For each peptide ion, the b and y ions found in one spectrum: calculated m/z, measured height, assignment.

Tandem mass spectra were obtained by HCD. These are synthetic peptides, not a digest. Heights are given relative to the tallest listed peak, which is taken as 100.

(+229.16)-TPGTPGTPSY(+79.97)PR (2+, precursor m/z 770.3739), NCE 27
175.119 = 2 y1
272.172 = 8 y2
331.218 = 100 b1
428.271 = 1 b2
477.708 = 1 y8^2
485.292 = 4 b3
515.201 = 2 y3
586.340 = 41 b4
602.233 = 1 y4
605.269 = 11 y11^2
683.393 = 2 b5
699.286 = 22 y5
740.414 = 3 b6
800.334 = 4 y6
841.462 = 18 b7
857.355 = 4 y7
954.408 = 28 y8
1055.456 = 2 y9
1112.477 = 2 y10
1209.530 = 51 y11
1268.576 = 3 b10

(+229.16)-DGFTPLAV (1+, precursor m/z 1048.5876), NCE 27
345.197 = 11 b1
399.260 = 7 y4
402.219 = 4 b2
500.308 = 4 y5
549.287 = 25 b3
650.335 = 100 b4
747.387 = 2 b5
860.472 = 30 b6
931.509 = 40 b7

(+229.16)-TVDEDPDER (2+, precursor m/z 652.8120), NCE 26
175.119 = 7 y1
304.162 = 74 y2
331.218 = 3 b1
430.286 = 2 b2
516.241 = 89 y4
545.313 = 13 b3
631.268 = 3 y5
674.356 = 3 b4
760.311 = 10 y6
789.383 = 100 b5
875.338 = 1 y7
974.406 = 2 y8
1001.462 = 56 b7
1130.505 = 5 b8

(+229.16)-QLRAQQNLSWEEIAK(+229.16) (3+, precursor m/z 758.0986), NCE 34
314.211 = 6 b3^2
349.729 = 4 b4^2
358.229 = 8 b1
376.276 = 56 y1
413.758 = 5 b5^2
447.313 = 100 y2
471.313 = 6 b2
477.788 = 12 b6^2
534.809 = 58 b7^2
560.397 = 51 y3
591.351 = 43 b8^2
634.867 = 64 b9^2
689.440 = 58 y4
727.907 = 25 b10^2
792.428 = 55 b11^2
818.482 = 48 y5
826.510 = 3 b5
856.950 = 66 b12^2
913.492 = 14 b13^2
949.010 = 5 b14^2
954.568 = 6 b6
958.034 = 6 y14^2
1004.561 = 19 y6
1068.611 = 6 b7
1091.593 = 19 y7
1181.695 = 5 b8
1268.727 = 7 b9